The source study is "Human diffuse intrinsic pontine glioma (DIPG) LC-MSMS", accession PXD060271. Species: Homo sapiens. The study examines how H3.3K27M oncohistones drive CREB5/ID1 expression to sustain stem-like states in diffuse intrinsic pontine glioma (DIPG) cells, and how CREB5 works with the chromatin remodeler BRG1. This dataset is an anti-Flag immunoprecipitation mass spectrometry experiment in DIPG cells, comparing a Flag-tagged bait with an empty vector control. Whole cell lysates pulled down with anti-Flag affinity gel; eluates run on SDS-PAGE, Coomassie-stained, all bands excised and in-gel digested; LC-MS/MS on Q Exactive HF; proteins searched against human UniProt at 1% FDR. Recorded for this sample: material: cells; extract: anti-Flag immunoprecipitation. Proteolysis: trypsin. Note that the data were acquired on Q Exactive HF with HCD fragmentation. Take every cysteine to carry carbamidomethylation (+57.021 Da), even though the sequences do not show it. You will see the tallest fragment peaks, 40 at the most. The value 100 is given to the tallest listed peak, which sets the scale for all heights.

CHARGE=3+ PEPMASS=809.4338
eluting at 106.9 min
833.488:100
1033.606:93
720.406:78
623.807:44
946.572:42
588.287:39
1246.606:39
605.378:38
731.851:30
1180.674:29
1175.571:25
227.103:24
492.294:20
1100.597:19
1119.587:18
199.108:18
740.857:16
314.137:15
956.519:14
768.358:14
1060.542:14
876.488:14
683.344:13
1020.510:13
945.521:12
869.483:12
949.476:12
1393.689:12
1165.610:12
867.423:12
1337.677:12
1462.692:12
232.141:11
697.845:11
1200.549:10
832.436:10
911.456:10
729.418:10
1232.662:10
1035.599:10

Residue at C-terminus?
R = arginine.

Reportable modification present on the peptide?
None.

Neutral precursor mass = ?
Neutral mass = 3 × (m/z − 1.00728) = 2425.280 Da.

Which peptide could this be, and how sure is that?
  PESPRPPALDDAFSILDLFLGR, 0.99

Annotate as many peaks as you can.
833.49: y(7); 1033.61: y(9); 720.41: y(6); 623.81: b(12)^2; 946.57: y(8); 588.29: b(11)^2; 1246.61: b(12); 605.38: y(5); 731.85: b(14)-H2O^2; 1180.67: y(10); 1175.57: b(11); 227.10: b(2); 492.29: y(4); 1100.60: y(20)^2; 199.11: a(2); 740.86: b(14)^2; 314.14: b(3); 1060.54: b(10); 945.52: b(9); 1393.69: b(13); 1462.69: b(14)-H2O; 232.14: y(2); 832.44: b(8); 911.46: b(17)^2

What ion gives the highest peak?
Assignment for m/z 833.488: y(7), i.e. the last 7 residues (LDLFLGR), charge 1+.

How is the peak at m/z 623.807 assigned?
At m/z 623.807: b(12)^2, corresponding to the first 12 residues (PESPRPPALDDA), charge 2+.